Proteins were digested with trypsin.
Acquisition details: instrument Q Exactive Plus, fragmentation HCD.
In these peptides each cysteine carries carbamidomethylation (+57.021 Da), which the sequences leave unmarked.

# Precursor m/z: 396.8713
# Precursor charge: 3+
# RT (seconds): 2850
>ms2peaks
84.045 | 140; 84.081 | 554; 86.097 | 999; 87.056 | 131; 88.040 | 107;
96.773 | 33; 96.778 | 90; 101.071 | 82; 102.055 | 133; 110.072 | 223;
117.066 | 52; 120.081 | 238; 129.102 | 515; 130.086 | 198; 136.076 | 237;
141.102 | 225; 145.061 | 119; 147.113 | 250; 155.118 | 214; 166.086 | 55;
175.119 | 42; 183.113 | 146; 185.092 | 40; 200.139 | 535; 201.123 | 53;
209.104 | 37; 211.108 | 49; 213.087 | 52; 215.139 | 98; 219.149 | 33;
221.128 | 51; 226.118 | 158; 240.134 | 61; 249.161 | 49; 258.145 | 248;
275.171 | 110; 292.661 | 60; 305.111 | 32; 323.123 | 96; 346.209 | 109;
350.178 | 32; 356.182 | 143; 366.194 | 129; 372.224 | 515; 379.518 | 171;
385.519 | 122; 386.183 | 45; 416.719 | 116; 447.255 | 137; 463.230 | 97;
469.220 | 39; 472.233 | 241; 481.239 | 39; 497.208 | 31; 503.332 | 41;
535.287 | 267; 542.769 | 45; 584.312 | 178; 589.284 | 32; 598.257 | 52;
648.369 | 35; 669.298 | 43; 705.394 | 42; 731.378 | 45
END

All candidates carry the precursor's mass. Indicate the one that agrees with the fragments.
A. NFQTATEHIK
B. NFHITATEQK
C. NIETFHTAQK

C: NIETFHTAQK. b and y ions that find a matching peak: 1 for A, 2 for B and 10 for C.

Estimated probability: 0.99
Peak assignments: 84.045 -> imm E-H2O, 84.081 -> imm K-NH3, 86.097 -> imm L/I, 87.056 -> a1, 101.071 -> imm Q, 102.055 -> imm E, 110.072 -> imm H, 120.081 -> imm F, 129.102 -> y1-H2O, 130.086 -> y1-NH3, 147.113 -> y1, 200.139 -> a2, 211.108 -> b2-NH3, 258.145 -> y2-NH3, 275.171 -> y2, 292.661 -> y5++, 346.209 -> y3, 366.194 -> y6++, 386.183 -> TFH internal, 416.719 -> y7++, 447.255 -> y4, 472.233 -> y8-H2O++, 481.239 -> y8++, 584.312 -> y5, 731.378 -> y6